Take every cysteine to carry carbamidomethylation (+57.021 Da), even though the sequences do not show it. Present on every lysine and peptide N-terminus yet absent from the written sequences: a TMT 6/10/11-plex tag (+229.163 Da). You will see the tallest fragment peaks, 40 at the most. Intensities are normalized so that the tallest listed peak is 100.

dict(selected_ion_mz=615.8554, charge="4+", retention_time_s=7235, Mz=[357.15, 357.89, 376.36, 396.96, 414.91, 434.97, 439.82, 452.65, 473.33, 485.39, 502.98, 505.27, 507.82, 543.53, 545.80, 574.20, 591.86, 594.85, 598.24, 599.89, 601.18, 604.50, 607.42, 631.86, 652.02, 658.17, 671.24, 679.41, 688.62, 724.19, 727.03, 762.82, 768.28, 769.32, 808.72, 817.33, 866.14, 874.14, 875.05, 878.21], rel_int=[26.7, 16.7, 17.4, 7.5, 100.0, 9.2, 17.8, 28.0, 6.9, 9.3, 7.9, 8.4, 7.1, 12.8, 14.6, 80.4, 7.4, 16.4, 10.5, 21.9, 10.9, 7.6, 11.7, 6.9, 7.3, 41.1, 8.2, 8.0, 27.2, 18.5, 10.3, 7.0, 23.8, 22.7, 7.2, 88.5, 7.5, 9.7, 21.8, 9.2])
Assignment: RIVDDWANDGWGLKK
Match confidence: firm, 99%
Molecular formula: C104[13C]12H181N26[15N]3O29
Calculated mass: 2459.3894 Da
Precursor mass error: +1.3 ppm
Share of listed intensity explained: 56%
From protein: Calnexin (CANX, P27824)
Residues: 445-459
Protein's organism: Homo sapiens
Precursor neutral mass: 2459.392 Da
What each peak is: [(357.15, "b_4 2+"), (376.36, "y_1"), (414.91, "b_5 2+"), (507.82, "b_6 2+"), (543.53, "b_7 2+"), (574.20, "y_6 2+"), (598.24, "b_3"), (658.17, "b_9 2+"), (679.41, "y_8-H2O 2+"), (688.62, "y_8 2+"), (724.19, "y_9 2+"), (817.33, "y_10 2+")]

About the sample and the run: Material from Homo sapiens was analysed. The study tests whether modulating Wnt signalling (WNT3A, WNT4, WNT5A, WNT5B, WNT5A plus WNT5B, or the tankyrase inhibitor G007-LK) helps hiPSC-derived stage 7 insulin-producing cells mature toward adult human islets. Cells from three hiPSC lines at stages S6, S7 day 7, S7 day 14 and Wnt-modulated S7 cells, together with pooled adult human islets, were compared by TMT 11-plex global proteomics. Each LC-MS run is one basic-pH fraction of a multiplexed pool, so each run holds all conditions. The sample: run type: fraction series; material: hiPSC-derived pancreatic endocrine cells and adult pancreatic islets (mixed in TMT pool); extract: basic pH reversed-phase peptide fraction. Digestion protease: trypsin. Fragmentation by CID; spectra measured on Orbitrap Fusion. The fragment scans are low resolution (about ±0.5 m/z).